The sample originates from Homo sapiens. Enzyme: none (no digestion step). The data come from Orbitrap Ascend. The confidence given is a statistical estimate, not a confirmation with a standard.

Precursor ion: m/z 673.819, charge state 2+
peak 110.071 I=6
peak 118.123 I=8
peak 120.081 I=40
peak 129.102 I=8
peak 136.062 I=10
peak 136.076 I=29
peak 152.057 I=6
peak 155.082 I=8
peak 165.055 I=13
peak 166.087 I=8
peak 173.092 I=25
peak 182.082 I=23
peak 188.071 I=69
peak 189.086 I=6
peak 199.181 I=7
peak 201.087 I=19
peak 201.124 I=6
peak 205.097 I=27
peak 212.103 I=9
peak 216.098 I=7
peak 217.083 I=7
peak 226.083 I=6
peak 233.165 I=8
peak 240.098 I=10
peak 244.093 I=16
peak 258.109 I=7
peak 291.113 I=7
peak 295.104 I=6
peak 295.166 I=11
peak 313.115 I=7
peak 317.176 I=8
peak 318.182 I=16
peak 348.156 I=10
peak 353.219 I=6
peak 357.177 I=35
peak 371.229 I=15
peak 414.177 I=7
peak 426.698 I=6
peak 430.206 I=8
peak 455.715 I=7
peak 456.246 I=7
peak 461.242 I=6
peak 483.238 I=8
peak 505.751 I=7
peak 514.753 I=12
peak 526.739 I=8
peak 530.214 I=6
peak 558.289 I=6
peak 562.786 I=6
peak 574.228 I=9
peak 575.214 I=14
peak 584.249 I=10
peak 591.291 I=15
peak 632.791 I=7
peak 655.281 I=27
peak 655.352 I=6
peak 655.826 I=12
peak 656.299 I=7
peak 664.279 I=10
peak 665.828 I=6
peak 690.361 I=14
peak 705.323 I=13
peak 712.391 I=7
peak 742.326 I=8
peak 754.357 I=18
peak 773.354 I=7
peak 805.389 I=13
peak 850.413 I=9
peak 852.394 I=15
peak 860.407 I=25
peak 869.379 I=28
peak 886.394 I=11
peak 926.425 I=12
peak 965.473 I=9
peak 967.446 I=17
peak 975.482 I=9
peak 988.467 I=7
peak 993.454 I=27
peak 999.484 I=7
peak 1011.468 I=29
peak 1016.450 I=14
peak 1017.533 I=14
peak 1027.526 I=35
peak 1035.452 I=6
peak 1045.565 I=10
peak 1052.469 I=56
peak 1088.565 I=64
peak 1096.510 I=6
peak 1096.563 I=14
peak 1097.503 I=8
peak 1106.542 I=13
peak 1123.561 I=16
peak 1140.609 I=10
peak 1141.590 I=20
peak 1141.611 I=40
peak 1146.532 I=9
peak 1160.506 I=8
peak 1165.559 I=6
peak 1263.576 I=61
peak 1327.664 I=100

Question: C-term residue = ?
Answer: The residue is tyrosine (Y).

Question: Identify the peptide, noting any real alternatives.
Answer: AEFLM[Oxidation]KNSDLY
Confidence: confident, 99%

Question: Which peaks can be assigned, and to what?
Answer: 120.081 [imm F]; 136.076 [imm Y]; 173.092 [a2]; 182.082 [y1]; 201.087 [b2]; 295.166 [y2]; 348.156 [b3]; 461.242 [b4]; 526.739 [b9²⁺]; 850.413 [b7]; 869.379 [y7-NH3]; 886.394 [y7]; 999.484 [y8]; 1035.452 [b9-NH3]; 1052.469 [b9]; 1165.559 [b10]

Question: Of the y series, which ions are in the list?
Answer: y1, y2, y7 and y8.

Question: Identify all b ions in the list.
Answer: b2, b3, b4, b7, b9 and b10.